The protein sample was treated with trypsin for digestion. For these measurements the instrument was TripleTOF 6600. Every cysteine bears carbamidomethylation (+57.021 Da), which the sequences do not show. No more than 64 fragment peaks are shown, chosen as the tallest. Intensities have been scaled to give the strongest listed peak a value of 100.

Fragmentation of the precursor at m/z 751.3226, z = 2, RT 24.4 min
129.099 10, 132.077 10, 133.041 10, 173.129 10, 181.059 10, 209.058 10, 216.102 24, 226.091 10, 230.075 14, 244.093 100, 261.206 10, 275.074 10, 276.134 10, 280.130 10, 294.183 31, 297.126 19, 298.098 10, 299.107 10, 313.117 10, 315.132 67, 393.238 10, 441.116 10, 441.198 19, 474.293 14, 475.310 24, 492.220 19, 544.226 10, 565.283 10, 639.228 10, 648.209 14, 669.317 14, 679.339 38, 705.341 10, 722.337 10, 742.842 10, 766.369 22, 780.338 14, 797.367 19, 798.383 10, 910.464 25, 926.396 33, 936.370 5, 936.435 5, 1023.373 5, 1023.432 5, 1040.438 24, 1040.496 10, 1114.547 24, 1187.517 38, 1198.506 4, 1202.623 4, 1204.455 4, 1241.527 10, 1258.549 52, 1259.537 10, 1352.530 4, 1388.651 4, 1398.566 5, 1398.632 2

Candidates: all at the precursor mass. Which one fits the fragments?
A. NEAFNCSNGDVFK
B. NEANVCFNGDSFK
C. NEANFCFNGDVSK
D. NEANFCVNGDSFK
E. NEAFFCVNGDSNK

Option A: NEAFNCSNGDVFK. For the b and y ions, the match counts are 9 for A, 5 for B, 6 for C, 7 for D and 5 for E.

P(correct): 0.99
Identified fragments:
216.102 a(2)
244.093 b(2)
294.183 y(2)
298.098 b(3)-NH3
315.132 b(3)
679.339 y(6)
766.369 y(7)
926.396 y(8)
1023.432 y(9)-NH3
1040.438 y(9)
1187.517 y(10)
1241.527 y(11)-NH3
1258.549 y(11)